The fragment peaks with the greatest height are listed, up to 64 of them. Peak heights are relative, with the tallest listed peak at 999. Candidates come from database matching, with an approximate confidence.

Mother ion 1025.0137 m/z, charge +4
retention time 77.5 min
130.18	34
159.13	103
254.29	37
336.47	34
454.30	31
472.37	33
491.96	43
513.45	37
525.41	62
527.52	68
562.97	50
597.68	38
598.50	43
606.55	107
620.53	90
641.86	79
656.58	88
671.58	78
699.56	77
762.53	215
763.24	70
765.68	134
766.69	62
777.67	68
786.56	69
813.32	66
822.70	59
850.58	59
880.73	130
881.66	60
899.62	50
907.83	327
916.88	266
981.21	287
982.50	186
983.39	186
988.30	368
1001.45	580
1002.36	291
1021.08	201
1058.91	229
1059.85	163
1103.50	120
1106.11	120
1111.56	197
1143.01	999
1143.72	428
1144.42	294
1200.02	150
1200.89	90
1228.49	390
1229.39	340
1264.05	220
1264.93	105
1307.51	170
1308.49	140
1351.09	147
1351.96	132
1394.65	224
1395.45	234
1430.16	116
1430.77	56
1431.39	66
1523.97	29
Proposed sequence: RPEAAKEEAAWASSSAGNPADGLATEPESVFALDVLRQR
Posterior probability: 98%
Could also be: n/a
PTMs: none
Molecular formula: C176H278N52O61
Monoisotopic mass: 4096.0250 Da
Bond coverage: 20 of 38
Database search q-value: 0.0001
Organism: Homo sapiens
Precursor neutral mass: 4096.026 Da
Annotated peaks:
671.58  y5
336.47  y5++
899.62  y7 +LD
765.68  y13++
880.73  y15++ +TE
1001.45  y18++ +GLA
1058.91  y19++ +D
1200.02  y22++ +NPA
1228.49  y23++ +G
1264.05  y24++ +A
1307.51  y25++ +S
1351.09  y26++ +S
1394.65  y27++ +S
1430.16  y28++ +A
1106.11  y32+++
254.29  b2 +RP
454.30  b4 +EA
525.41  b5 +A
982.50  b9
491.96  b9++
527.52  b10++ +A
620.53  b11++ +W
850.58  b17++
907.83  b18++ +N
988.30  b30-H2O+++
1143.01  y21++ or b34+++
159.13  W immonium

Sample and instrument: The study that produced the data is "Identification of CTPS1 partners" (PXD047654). The sample material stems from Homo sapiens. Sample conditions: strain: HEK293T; material: cells; extract: GFP-Trap immunoprecipitate, on-bead tryptic digest. Protease used: trypsin. The fragmentation method was HCD, and the measurements were made on Orbitrap Fusion. Fragment m/z values are accurate only to about 0.5.